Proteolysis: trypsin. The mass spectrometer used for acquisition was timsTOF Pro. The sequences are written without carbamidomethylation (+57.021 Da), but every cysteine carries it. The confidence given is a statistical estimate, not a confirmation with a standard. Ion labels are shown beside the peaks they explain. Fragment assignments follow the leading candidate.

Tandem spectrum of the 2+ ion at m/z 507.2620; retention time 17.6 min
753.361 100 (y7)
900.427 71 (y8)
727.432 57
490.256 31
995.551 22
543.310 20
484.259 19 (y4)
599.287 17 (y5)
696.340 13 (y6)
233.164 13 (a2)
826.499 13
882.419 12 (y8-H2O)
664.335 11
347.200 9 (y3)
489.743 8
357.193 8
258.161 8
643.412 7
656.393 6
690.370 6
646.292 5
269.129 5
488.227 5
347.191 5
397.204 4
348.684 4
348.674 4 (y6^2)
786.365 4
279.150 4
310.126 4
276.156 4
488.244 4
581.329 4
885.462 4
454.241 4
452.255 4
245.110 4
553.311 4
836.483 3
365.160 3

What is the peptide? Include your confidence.
1) LFGPDHATR	99%